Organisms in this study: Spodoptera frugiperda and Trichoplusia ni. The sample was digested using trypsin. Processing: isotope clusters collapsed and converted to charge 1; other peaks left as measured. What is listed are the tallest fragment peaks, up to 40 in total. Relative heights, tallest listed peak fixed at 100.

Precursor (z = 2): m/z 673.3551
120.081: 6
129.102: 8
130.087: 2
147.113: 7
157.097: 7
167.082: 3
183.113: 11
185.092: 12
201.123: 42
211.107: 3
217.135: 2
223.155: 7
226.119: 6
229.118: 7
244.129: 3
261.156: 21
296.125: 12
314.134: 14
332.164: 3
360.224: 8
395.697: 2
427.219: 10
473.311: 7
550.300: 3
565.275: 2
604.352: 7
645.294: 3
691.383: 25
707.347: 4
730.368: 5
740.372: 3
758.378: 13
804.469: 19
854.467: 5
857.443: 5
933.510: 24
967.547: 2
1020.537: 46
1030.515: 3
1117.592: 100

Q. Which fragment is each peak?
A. 147.11 y1 +K | 261.16 y2 +N | 360.22 y3 +V | 473.31 y4 +L | 604.35 y5 +M | 691.38 y6 +S | 804.47 y7 +L | 933.51 y8 +E | 1020.54 y9 +S | 1117.59 y10 +P | 229.12 b2 +EV | 129.10 y1-H2O | 130.09 y1-NH3 | 244.13 y2-NH3 | 550.30 y10-H2O^2 | 211.11 b2-H2O | 201.12 a2 | 157.10 int. PS-CO | 167.08 int. PS-H2O | 185.09 int. PS | 296.13 int. PSE-H2O | 314.13 int. PSE | 332.16 int. LSM | 427.22 int. PSEL | 645.29 int. PSELSM

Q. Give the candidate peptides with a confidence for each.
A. EVPSELSMLVNK (99%)

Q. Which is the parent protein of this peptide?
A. Leucine-rich PPR motif-containing protein, mitochondrial-like (LOC113501818, A0A7E5WDZ9, Trichoplusia ni), residues 1041 to 1052.

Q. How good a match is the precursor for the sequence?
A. The computed m/z is 673.3552; the error is therefore -0.2 ppm.